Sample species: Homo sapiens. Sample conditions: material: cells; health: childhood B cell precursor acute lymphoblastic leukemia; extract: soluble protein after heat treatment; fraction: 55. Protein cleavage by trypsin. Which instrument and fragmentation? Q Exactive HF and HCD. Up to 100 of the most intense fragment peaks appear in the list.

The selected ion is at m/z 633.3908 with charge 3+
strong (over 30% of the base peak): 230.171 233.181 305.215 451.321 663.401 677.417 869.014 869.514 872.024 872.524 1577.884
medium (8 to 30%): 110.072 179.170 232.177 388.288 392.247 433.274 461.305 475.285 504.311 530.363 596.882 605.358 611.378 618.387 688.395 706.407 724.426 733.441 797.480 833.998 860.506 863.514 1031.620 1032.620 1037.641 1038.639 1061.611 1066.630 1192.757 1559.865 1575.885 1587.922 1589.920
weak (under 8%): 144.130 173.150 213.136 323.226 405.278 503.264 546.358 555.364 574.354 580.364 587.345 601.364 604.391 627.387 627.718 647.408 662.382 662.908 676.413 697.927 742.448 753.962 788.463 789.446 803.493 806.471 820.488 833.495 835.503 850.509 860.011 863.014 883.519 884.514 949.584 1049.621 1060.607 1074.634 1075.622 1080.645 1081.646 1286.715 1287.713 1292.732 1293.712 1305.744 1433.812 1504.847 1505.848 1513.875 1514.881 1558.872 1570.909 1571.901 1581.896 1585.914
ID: [+304.2071]-QATTPK[+304.2071]PDK[+304.2071]
How sure: near certain, 99%
Modified residues: a TMTpro tag on the N-terminus, a TMTpro tag on K6 and a TMTpro tag on K9
Calculated mass: 1897.1454 Da
Organism: Homo sapiens
Residues whose order the peaks leave open: P5-K6, P7-D8
Fragment assignments: intact tag at 305.215, a1 at 405.278, b1 at 433.274, y1 at 451.321, b2 at 504.311, b3-H2O at 587.345, y5^2 at 596.882, b3 at 605.358, b6^2 at 618.387, precursor-H2O^3 at 627.387, precursor-NH3^3 at 627.718, y6^2 at 647.408, y3 at 663.401, b4-H2O at 688.395, y7^2 at 697.927, b4 at 706.407, b8^2 at 724.426, int PK[+304.2071]PD at 742.448, precursor^2 at 949.584, y5 at 1192.757